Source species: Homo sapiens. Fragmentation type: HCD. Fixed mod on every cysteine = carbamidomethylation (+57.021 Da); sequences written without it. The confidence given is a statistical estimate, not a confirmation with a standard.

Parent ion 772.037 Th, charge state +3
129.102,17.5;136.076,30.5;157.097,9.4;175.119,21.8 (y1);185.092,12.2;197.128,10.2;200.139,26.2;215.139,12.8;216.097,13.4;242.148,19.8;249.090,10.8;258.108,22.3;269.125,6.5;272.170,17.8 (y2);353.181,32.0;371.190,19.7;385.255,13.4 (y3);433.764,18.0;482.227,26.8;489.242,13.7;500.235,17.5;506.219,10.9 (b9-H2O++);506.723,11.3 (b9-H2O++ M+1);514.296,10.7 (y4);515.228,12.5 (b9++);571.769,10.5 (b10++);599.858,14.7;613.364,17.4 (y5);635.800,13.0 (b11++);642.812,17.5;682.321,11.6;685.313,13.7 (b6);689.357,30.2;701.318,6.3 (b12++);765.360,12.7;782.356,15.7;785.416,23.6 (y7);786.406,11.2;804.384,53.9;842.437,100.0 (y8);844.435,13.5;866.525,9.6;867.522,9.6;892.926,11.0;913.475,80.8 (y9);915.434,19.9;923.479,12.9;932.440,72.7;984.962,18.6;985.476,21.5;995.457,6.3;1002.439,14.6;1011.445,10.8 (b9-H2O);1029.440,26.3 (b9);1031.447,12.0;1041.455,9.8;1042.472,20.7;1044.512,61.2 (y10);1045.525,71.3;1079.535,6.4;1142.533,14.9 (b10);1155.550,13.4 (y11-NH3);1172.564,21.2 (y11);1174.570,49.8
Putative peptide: PKNETDESQIQMAGGDVELPR
How sure: confident, 99%
Share of listed intensity explained: 37%
Protein: Complexin-3 (CPLX3, Q8WVH0)
Location: 83-103
Species: Homo sapiens